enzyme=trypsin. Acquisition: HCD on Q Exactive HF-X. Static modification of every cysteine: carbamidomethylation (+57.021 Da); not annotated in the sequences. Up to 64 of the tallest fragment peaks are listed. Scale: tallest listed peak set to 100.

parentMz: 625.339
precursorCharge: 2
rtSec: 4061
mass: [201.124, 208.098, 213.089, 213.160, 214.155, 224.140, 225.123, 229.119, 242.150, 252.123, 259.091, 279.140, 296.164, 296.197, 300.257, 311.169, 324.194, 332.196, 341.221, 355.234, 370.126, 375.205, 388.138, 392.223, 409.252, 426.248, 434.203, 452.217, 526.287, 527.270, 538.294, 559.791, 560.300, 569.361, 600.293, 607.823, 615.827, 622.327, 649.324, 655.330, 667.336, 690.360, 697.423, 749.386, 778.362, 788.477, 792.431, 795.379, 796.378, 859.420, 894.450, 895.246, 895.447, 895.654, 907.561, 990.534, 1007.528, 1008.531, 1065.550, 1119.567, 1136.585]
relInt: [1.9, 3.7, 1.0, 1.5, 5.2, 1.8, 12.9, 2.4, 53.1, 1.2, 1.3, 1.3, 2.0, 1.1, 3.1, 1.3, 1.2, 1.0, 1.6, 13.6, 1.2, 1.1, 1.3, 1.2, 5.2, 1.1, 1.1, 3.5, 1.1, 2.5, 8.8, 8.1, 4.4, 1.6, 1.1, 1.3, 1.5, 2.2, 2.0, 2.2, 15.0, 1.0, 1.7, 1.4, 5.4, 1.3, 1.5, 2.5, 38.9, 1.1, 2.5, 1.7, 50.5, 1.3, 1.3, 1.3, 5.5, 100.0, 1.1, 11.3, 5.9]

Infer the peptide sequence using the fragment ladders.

The precursor m/z of 625.339 at charge 2+ translates to a neutral mass of 1248.663 Da.

The y ions, taken from the C-terminus, build up from water plus a proton (19.018):
y 296.164: +277.146 = a gap that this step does not resolve
y 409.252: +113.088 = L/I
y 538.294: +129.042 = E
y 667.336: +129.042 = E
y 796.378: +129.042 = E
y 895.447: +99.069 = V
y 1008.531: +113.084 = L/I
y 1136.585: +128.054 = Q
Difference between MH+ and the last y ion: 113.09 = L/I

With a proton (1.007) as the starting point, the b ladder from the N-terminus reads:
b2 242.150: +241.143 = possibly L/I + Q
b3 355.234: +113.084 = L/I

Sequence with mass gaps: LQLVEEEL[277.146 Da]. Leu and Ile weigh the same, so both are written L.

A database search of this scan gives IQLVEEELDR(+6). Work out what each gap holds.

Gap 277.146 -> DR(+6) (277.148)
Its calculated mass is 1248.666 Da, and the precursor gives 1248.663.

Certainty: 99%
Peak identities:
296.164	y2
409.252	y3
538.294	y4
667.336	y5
796.378	y6
895.447	y7
1008.531	y8
1136.585	y9
242.150	b2
355.234	b3
279.140	y2-NH3
392.223	y3-NH3
649.324	y5-H2O
778.362	y6-H2O
1119.567	y9-NH3
559.791	y9-H2O 2+
224.140	b2-H2O
225.123	b2-NH3
214.155	a2
201.124	internal VE-CO
213.160	internal LV
229.119	internal VE
259.091	internal EE
341.221	internal QLV
370.126	internal EEE-H2O
388.138	internal EEE